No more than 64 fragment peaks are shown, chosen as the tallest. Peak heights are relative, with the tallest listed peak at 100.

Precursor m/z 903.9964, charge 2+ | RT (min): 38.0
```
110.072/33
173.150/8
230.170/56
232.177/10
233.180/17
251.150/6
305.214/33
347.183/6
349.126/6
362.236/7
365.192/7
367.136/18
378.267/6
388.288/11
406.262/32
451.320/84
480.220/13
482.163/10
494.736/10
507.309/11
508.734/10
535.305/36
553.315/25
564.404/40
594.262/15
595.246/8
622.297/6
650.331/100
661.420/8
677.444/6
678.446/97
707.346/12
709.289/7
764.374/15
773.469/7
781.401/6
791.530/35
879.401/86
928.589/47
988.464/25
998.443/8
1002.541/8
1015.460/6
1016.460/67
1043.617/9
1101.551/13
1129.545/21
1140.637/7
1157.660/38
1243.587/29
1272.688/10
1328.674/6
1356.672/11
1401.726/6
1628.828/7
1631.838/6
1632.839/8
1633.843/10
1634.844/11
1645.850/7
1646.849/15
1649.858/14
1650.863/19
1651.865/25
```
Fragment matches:
- 451.320: y1
- 564.404: y2
- 678.446: y3
- 791.530: y4
- 928.589: y5
- 1043.617: y6
- 1157.660: y7
- 1272.688: y8
- 1401.726: y9
- 406.262: b1
- 535.305: b2
- 650.331: b3
- 764.374: b4
- 879.401: b5
- 1016.460: b6
- 508.734: b6++
- 1129.545: b7
- 1243.587: b8
- 622.297: b8++
- 1356.672: b9
- 661.420: y3-NH3
- 1140.637: y7-NH3
- 998.443: b6-H2O
- 378.267: a1
- 507.309: a2
- 988.464: a6
- 1101.551: a7
- 1328.674: a9
- 251.150: int HI
- 365.192: int HIN
- 367.136: int NDH
- 480.220: int NDHI
- 482.163: int N[Deamidated]NDH
- 110.072: Imm-H
- 305.214: cleaved tag
Matches:
* [TMTpro]-TEN[Deamidated]NDHINLK[TMTpro]: very high, 99%
Elemental formula: C65[13C]14H129N17[15N]4O26; Error: +0.8 ppm; Share of listed intensity explained: 74%; Bonds covered: 9 of 9; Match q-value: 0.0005; Protein: Small ubiquitin-related modifier 2 (SUMO2, P61956); Location: 12-21; Protein's organism: Homo sapiens; Order not shown by the fragments: none

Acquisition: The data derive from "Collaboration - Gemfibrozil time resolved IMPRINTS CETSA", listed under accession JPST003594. Species of origin: Homo sapiens. Conditions of this sample: strain: PC3; fraction: 5. Digestion: trypsin. The instrument was Q Exactive, and the fragmentation method was HCD.